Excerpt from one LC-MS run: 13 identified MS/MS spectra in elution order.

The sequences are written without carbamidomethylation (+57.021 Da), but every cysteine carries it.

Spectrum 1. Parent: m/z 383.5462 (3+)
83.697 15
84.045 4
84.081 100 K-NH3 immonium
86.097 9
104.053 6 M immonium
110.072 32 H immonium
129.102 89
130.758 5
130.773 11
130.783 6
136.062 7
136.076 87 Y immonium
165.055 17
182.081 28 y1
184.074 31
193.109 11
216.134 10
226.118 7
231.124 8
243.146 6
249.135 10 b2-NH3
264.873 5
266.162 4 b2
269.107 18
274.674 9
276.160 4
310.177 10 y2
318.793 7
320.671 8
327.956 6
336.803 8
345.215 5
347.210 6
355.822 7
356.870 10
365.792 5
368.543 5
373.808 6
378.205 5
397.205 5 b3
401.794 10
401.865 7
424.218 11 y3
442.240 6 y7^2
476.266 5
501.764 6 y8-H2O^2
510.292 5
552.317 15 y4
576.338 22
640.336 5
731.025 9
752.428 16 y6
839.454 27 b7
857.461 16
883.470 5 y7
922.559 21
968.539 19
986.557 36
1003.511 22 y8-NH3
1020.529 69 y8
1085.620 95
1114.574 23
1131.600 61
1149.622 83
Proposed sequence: KHMTVKNKY (0.99)
Molecular formula: C51H85N15O13S
Mass error: -0.4 ppm
Bonds covered: 7 of 8
Taxon: Homo sapiens

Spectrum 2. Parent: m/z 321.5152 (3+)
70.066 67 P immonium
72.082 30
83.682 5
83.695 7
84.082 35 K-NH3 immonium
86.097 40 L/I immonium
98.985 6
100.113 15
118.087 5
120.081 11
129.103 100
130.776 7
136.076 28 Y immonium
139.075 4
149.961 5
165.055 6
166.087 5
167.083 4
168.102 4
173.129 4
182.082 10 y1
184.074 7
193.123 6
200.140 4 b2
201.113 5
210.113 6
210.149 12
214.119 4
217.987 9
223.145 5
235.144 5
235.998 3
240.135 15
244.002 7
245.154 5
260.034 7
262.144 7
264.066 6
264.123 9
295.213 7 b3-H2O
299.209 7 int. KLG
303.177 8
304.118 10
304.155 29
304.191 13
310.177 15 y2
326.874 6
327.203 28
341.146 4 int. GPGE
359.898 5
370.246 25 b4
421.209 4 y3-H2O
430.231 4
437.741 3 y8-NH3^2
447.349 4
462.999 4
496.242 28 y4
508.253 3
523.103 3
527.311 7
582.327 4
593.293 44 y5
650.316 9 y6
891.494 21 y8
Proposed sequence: AKLGPGEKY (0.99)
Molecular formula: C44H71N11O13
Mass error: +0.5 ppm
Bonds covered: 7 of 8
Taxon: Homo sapiens

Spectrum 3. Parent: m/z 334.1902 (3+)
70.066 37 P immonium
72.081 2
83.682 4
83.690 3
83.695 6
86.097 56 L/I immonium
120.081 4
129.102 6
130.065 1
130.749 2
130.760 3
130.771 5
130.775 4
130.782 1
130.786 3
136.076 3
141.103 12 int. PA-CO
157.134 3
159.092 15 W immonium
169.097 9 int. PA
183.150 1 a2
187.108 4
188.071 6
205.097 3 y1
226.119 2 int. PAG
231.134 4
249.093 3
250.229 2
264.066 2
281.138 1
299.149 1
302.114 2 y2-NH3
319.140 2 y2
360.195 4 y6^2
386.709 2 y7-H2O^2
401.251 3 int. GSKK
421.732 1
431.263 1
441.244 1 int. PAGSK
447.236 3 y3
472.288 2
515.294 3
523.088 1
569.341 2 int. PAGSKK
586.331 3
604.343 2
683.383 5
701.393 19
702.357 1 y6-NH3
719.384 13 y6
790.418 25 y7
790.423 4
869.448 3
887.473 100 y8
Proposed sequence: LPAGSKKNW (0.99)
Molecular formula: C46H73N13O12
Mass error: -1.4 ppm
Bonds covered: 6 of 8
Taxon: Homo sapiens

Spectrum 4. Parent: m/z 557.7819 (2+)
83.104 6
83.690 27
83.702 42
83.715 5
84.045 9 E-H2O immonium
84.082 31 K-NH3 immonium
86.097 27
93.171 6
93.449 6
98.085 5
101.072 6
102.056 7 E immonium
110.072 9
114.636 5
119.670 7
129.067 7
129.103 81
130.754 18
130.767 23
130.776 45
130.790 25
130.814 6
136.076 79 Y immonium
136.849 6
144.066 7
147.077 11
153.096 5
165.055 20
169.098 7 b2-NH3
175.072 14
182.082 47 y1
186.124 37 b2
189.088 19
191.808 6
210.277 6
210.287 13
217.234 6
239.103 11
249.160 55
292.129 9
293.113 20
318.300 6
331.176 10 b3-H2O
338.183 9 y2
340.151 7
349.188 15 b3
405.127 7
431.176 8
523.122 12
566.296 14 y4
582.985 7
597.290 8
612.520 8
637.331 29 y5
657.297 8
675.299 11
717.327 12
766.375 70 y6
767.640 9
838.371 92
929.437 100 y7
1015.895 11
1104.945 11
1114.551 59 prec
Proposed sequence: GKYEAVERY (0.99)
Molecular formula: C50H75N13O16
Mass error: +3.4 ppm
Bonds covered: 6 of 8
Taxon: Homo sapiens

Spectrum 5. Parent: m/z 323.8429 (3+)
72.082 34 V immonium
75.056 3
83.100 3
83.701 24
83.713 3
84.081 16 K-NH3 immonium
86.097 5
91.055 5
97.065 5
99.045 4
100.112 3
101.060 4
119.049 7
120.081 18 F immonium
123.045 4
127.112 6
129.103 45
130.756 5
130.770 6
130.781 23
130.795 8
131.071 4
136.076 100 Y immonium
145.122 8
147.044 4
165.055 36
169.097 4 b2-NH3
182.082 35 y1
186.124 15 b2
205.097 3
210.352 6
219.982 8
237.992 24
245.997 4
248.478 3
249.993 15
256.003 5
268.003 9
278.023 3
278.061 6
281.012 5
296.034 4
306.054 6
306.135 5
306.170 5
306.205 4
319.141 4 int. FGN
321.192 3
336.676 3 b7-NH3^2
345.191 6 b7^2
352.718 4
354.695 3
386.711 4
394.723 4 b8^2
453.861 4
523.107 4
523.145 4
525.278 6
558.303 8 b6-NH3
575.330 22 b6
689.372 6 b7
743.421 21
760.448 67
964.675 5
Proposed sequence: GKGKFGNVY (0.95)
Molecular formula: C45H68N12O12
Mass error: -1.1 ppm
Bonds covered: 4 of 8

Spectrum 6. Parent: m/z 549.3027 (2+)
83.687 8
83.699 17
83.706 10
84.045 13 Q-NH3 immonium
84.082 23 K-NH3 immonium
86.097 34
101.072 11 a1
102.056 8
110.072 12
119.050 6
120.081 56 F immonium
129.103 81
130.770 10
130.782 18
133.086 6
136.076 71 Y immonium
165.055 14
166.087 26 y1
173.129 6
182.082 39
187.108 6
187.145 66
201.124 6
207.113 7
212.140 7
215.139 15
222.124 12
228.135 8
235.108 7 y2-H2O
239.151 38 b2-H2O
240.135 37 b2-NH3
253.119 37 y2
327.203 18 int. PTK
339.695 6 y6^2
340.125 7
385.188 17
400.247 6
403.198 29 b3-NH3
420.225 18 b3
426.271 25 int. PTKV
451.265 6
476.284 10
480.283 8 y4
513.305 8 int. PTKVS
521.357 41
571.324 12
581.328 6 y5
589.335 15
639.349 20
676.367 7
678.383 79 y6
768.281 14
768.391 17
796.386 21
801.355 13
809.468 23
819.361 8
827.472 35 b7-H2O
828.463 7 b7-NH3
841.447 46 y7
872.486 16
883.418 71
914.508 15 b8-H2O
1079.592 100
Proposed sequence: QKYPTKVSF (0.99)
Molecular formula: C52H80N12O14
Mass error: -0.8 ppm
Bonds covered: 6 of 8
Taxon: Homo sapiens

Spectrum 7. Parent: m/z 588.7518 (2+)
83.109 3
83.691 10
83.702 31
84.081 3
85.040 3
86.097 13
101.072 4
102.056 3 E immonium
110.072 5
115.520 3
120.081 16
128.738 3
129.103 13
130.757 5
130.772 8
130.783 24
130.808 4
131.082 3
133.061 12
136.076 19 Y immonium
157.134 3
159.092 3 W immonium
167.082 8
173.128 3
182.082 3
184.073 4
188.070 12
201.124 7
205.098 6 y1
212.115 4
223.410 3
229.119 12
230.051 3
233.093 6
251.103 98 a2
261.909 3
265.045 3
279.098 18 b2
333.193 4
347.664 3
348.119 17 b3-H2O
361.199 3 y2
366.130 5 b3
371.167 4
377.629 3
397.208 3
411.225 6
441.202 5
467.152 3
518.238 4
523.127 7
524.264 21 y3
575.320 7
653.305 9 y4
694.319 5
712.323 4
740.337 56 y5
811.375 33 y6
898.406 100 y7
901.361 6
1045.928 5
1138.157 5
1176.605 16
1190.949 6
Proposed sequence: DYSASEYRW (0.99)
Molecular formula: C53H69N13O18
Mass error: +0.6 ppm
Bonds covered: 7 of 8
Taxon: Homo sapiens

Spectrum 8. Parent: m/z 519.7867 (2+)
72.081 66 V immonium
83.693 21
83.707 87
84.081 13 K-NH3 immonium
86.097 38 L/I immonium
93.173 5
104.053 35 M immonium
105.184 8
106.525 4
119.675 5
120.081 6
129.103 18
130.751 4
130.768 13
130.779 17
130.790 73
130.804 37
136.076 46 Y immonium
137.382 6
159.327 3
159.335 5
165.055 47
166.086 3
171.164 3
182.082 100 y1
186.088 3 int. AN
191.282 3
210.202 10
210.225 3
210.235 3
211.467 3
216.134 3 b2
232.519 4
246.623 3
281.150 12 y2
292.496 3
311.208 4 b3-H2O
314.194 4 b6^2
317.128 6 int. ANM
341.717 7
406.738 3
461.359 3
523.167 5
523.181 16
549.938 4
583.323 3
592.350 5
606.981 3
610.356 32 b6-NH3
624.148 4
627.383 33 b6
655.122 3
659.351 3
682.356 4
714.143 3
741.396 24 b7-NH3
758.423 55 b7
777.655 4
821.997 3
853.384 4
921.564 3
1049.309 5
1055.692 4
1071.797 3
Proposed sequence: SKLLANMVY (0.98)
Molecular formula: C47H79N11O13S
Mass error: +0.9 ppm
Bonds covered: 4 of 8
Taxon: Homo sapiens

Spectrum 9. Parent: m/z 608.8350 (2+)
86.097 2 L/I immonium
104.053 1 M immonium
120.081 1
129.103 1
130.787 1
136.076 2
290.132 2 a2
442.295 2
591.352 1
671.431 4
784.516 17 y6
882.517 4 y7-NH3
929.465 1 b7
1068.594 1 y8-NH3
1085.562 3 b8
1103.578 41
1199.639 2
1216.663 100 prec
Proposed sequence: MWDQRLVRL (0.90)
Molecular formula: C54H89N17O13S
Mass error: +0.7 ppm
Bonds covered: 3 of 8
Taxon: Homo sapiens

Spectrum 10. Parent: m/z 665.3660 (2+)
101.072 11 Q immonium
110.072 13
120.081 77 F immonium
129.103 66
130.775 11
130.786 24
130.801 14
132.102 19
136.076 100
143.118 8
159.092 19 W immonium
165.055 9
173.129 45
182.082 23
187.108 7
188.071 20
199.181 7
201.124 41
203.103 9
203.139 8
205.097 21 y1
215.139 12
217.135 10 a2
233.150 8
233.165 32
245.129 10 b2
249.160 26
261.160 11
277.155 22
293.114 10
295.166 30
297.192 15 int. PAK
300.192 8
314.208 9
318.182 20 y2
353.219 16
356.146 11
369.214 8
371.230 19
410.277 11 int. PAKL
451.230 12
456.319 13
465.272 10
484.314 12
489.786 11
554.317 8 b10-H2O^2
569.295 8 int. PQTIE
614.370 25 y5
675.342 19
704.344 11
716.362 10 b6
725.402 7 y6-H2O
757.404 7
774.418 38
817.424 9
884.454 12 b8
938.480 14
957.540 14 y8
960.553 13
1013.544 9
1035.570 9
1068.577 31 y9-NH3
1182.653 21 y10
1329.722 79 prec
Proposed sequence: FPQTIEPAKLW (0.99)
Molecular formula: C65H96N14O16
Mass error: +3.4 ppm
Bonds covered: 7 of 10
Taxon: Homo sapiens

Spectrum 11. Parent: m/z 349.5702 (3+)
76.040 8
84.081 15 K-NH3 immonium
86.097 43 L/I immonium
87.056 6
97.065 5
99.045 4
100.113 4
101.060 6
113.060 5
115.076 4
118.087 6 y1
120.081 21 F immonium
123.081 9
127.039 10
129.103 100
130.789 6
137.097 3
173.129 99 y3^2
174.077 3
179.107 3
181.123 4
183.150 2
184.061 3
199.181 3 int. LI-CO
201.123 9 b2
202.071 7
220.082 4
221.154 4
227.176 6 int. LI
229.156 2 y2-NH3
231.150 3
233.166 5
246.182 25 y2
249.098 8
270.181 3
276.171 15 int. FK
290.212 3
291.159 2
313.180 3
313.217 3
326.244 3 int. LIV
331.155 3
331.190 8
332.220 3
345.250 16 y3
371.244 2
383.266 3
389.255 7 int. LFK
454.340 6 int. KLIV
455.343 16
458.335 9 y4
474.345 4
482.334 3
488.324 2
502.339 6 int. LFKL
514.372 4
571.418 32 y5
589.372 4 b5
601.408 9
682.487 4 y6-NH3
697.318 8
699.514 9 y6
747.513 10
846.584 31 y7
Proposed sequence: SLFKLIVKV (0.99)
Molecular formula: C52H91N11O11
Mass error: -1.1 ppm
Bonds covered: 7 of 8
Taxon: Homo sapiens

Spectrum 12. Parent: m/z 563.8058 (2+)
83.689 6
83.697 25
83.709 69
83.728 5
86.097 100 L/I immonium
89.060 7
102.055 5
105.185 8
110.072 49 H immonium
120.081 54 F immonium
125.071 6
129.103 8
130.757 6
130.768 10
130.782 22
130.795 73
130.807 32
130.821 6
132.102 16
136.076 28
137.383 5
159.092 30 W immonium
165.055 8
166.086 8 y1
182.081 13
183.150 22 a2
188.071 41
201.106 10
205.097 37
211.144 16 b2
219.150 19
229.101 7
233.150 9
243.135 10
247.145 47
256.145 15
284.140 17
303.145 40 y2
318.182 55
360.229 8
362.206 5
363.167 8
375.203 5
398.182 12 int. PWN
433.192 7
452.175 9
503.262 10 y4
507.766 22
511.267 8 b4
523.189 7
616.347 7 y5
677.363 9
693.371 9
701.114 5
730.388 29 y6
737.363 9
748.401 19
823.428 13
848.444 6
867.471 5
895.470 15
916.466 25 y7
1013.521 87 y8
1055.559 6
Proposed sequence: LPWNITVHF (0.99)
Molecular formula: C56H79N13O12
Mass error: -0.1 ppm
Bonds covered: 7 of 8
Taxon: Homo sapiens

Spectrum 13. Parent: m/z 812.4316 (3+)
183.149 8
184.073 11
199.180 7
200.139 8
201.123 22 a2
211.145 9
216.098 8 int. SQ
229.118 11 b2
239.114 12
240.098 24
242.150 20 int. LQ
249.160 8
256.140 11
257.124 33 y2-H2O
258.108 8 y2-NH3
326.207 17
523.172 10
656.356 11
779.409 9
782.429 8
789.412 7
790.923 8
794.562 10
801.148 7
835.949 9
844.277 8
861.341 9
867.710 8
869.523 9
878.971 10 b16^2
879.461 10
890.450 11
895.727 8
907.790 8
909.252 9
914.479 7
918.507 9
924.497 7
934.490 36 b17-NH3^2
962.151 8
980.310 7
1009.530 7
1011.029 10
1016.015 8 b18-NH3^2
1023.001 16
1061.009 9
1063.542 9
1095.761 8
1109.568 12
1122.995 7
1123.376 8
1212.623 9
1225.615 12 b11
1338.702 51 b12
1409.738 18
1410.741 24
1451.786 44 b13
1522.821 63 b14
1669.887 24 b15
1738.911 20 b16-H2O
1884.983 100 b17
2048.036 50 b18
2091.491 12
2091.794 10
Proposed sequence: DLGEEHFKGLVLIAFSQYLQQ (0.90)
Molecular formula: C113H171N27O33
Mass error: +8.1 ppm
Bonds covered: 9 of 20
Taxon: Bos taurus

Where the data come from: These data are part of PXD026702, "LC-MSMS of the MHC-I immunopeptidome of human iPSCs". Sample source (organism): Homo sapiens. The study profiles MHC class I-presented peptides of human induced pluripotent stem cells to find pluripotency-associated peptides that could serve as shared tumor-specific antigens. Three iPSC lines were analysed either untreated or after interferon gamma treatment to raise MHC-I levels, each in two technical injections. No protease was added before measurement. Instrument = Q Exactive HF.